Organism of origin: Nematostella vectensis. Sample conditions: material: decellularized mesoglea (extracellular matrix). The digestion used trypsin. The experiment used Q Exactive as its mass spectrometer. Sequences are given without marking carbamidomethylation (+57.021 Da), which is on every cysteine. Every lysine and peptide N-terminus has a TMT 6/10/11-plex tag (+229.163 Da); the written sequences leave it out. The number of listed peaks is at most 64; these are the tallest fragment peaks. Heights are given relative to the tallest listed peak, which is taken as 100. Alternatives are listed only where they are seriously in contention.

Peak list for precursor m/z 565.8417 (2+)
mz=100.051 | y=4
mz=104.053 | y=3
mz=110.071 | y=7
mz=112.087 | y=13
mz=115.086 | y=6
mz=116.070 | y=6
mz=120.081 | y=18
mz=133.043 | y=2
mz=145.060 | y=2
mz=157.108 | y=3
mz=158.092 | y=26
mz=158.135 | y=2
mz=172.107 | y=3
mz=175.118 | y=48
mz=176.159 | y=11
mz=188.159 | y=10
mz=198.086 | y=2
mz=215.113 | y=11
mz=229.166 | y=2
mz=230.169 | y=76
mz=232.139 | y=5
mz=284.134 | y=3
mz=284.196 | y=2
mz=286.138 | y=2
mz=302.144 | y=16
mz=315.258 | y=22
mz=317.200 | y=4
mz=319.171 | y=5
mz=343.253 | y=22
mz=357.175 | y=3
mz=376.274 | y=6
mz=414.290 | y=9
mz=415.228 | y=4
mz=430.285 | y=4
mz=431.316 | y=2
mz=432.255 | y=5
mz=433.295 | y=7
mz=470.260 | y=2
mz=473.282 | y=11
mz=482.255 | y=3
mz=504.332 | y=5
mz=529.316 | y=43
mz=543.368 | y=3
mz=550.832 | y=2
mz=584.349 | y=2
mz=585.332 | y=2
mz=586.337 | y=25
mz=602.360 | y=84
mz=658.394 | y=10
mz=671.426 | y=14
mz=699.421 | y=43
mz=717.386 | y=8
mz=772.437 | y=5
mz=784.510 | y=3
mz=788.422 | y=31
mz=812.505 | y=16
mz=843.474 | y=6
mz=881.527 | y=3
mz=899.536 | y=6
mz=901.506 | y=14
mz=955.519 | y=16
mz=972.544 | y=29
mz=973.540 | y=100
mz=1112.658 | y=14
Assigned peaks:
- 175.12: y1 +R
- 232.14: y2 +G
- 319.17: y3 +S
- 432.26: y4 +L
- 602.36: y6 +GL
- 717.39: y7 +D
- 788.42: y8 +A
- 343.25: b1 +I
- 414.29: b2 +A
- 529.32: b3 +D
- 586.34: b4 +G
- 699.42: b5 +L
- 812.51: b6 +L
- 899.54: b7 +S
- 157.11: y1-H2O
- 158.09: y1-NH3
- 215.11: y2-NH3
- 302.14: y3-NH3
- 415.23: y4-NH3
- 584.35: y6-H2O
- 585.33: y6-NH3
- 881.53: b7-H2O
- 315.26: a1
- 671.43: a5
- 784.51: a6
- 145.06: int SG
- 284.20: int GLL
- 286.14: int DGL
- 357.18: int ADGL
- 112.09: immonium R-NH3
- 230.17: cleaved tag
Likeliest peptide: IADGLLSGR
Probability: 99%
Modified residues: only the fixed ones; Chemical formula: C46[13C]4H88N13[15N]O15; Calculated mass: 1129.6658 Da; Error: +2.7 ppm; Matched intensity: 63%; Cleavages seen: 8 of 8; Organism: Nematostella vectensis; Order not shown by the fragments: none